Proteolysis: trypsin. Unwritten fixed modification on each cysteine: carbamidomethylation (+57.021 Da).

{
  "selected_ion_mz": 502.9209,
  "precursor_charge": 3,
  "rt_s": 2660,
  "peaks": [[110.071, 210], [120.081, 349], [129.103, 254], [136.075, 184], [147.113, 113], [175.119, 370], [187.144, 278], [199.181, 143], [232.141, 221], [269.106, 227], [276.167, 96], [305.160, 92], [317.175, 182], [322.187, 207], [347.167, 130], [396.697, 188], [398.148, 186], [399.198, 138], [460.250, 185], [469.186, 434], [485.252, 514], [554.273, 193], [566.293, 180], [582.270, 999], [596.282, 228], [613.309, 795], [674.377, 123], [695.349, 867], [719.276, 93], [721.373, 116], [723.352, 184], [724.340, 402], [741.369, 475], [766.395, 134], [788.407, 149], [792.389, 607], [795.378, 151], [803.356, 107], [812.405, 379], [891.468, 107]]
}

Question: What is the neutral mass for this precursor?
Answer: First m/z − 1.00728, then × 3: 1505.741 Da.

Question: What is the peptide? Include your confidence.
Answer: MHEALIAQQYFR (very strong)

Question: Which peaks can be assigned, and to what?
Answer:
110.071 imm(H)
120.081 imm(F)
136.075 imm(Y)
175.119 y1
269.106 b2
305.160 y2-NH3
322.187 y2
398.148 b3
469.186 b4
485.252 y3
554.273 a5
582.270 b5
596.282 y4-NH3
613.309 y4
695.349 b6
724.340 y5-NH3
741.369 y5
766.395 b7
795.378 y6-NH3
812.405 y6

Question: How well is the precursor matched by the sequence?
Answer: Taking 502.9222 as the calculated m/z, the error equals -2.7 ppm.

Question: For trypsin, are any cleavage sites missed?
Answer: Zero.